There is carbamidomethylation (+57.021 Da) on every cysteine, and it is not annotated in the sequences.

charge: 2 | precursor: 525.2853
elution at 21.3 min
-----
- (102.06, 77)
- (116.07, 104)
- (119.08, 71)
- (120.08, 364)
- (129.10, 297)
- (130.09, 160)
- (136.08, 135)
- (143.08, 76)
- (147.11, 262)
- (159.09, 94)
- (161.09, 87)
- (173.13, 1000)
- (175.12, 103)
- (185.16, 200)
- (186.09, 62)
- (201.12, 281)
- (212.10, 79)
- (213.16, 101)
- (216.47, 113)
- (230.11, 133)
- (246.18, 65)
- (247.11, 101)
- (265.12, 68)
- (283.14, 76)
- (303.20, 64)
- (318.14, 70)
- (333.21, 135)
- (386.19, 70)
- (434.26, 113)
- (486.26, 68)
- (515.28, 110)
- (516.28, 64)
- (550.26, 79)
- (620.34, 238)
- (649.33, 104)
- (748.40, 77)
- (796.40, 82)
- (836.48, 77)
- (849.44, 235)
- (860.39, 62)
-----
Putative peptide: SLTQWTSVK
ID confidence: 99%
Molecular formula: C47H76N12O15
Share of listed intensity explained: 56%
Cleavages seen: 7 of 8
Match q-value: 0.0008
Protein's organism: Anncaliia algerae
Neutral mass: 1048.556 Da
Order not shown by the fragments: S1-L2
Peak labels:
129.10,y1-H2O
130.09,y1-NH3
147.11,y1
159.09,Imm-W
173.13,a2
201.12,b2
212.10,int TQ-H2O
230.11,int TQ
246.18,y2
333.21,y3
434.26,y4
516.28,prec-H2O^2+
620.34,y5
748.40,y6
849.44,y7

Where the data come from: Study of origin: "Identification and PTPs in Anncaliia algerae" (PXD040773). Organism: Anncaliia algerae. Proteolysis: trypsin. Tandem mass spectra were obtained on Q Exactive HF by means of HCD fragmentation.